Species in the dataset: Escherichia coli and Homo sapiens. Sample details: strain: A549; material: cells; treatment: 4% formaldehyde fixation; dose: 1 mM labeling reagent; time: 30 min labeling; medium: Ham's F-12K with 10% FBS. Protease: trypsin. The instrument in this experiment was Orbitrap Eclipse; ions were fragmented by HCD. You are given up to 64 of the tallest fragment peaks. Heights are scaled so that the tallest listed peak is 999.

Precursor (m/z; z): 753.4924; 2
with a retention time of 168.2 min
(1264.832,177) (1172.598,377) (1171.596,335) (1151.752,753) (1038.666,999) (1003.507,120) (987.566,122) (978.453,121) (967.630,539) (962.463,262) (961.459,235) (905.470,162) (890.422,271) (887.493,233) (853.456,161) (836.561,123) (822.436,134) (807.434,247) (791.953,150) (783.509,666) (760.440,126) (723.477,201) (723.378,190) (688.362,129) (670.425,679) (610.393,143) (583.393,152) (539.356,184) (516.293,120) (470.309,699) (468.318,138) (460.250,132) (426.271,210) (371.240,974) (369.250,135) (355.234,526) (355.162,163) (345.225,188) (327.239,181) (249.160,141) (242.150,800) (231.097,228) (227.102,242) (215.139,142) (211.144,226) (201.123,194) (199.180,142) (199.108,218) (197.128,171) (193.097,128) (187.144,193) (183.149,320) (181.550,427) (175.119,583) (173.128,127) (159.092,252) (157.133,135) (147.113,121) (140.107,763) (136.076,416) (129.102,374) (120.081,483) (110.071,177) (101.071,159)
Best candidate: GAIILAK[Propionyl]LSIVPVR
Est. probability: 90%
Modifications: propionylation on K7
Formula: C71H128N18O17
Backbone bonds with an ion: 10 of 13
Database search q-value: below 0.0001
Protein's organism: Homo sapiens
Peak annotations: y1 +R at 175.119; y3 +PV at 371.240; y4 +V at 470.309; y5 +I at 583.393; y6 +S at 670.425; y7 +L at 783.509; y8 +K[Propionyl] at 967.630; y9 +A at 1038.666; y10 +L at 1151.752; y11 +I at 1264.832; b3 +GAI at 242.150; b4 +I at 355.234; b5 +L at 468.318; b6 +A at 539.356; b7 +K[Propionyl] at 723.477; b8 +L at 836.561; a2 at 101.071; a4 at 327.239; int(LS-CO) at 173.128; int(VP) at 197.128; int(LS) at 201.123; int(LAK[Propionyl]) at 369.250